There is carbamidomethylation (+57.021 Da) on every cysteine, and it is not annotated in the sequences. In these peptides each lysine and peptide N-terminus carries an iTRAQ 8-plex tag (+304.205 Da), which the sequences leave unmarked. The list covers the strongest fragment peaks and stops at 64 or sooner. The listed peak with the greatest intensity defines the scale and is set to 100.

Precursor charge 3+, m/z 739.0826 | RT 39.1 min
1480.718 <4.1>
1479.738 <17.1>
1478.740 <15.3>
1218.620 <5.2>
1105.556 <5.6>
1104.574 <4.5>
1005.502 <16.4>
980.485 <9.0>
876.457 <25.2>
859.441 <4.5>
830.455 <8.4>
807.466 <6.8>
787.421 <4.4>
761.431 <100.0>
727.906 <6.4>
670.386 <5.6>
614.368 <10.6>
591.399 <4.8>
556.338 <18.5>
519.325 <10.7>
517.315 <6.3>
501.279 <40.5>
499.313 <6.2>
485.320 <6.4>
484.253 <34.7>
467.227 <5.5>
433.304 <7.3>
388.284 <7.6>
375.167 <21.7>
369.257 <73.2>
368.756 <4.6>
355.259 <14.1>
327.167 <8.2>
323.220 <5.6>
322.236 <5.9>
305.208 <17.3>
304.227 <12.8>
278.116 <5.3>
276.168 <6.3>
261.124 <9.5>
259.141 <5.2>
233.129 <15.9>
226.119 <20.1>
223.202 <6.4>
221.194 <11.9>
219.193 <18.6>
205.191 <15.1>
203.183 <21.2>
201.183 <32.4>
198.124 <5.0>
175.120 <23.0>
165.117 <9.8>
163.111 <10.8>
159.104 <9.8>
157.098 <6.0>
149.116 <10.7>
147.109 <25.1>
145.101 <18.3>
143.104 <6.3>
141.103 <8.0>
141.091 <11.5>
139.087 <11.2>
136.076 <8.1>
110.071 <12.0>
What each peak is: 175.120 is y1; 276.168 is y2; 501.279 is y4; 614.368 is y5; 761.431 is y6; 876.457 is y7; 1005.502 is y8; 1104.574 is y9; 1218.620 is y10; 1478.740 is y12; 369.257 is b1^2; 499.313 is b3^2; 556.338 is b4^2; 670.386 is b6^2; 727.906 is b7^2; 259.141 is y2-NH3; 484.253 is y4-NH3; 859.441 is y7-NH3; 198.124 is internal PQ-CO; 226.119 is internal PQ; 233.129 is internal PY-CO; 261.124 is internal PY; 278.116 is internal YN; 327.167 is internal PQT; 375.167 is internal PYN; 136.076 is imm. Y; 1479.738 is y12 isotope
First choice: KPYNVEN(deam)FIPQTR
Assignment confidence: 99%
Elemental formula: C87[13C]14H159N25[15N]2O28
Calculated monoisotopic mass: 2214.2258 Da
Share of listed intensity explained: 57%
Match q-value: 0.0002
Measured neutral mass: 2214.226 Da

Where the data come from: Organism(s): Capra hircus. Sample conditions: strain: Anhui white goat; material: ovary; itraq mix: prepubertal and pubertal ovaries. The protease here was trypsin. Spectra were acquired on Q Exactive HF.